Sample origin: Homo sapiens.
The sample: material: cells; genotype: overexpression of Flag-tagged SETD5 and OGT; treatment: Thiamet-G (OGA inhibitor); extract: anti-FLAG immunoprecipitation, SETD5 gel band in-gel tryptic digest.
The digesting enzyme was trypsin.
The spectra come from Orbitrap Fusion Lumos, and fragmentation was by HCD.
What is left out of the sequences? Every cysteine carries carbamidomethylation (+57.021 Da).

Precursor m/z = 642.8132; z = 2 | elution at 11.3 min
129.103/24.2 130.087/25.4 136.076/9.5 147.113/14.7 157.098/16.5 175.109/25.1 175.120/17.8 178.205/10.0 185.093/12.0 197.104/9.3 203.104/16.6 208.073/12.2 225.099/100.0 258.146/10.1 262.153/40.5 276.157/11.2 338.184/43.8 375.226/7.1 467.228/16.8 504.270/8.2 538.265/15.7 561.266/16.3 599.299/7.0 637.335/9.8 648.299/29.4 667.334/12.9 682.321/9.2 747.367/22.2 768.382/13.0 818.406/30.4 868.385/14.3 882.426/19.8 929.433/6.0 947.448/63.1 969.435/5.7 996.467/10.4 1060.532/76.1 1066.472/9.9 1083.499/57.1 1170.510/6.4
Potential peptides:
- SHLEAVSPSDSR | near certain, 99%
Precursor mass error: +1.0 ppm
Matched intensity: 63%
Cleavages seen: 9 of 11
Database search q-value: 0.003
Protein: Histone-lysine N-methyltransferase SETD5 (SETD5, Q9C0A6)
Residues whose order the peaks leave open: P8-D10
Matched peaks:
157.098 → int. SP-CO
175.120 → y1
185.093 → int. SP
197.104 → a2
225.099 → b2
258.146 → int. AVS
262.153 → y2
338.184 → b3
467.228 → b4
538.265 → b5
561.266 → y5
599.299 → y11^2
637.335 → b6
648.299 → y6
747.367 → y7
818.406 → y8
929.433 → y9-H2O
947.448 → y9
1060.532 → y10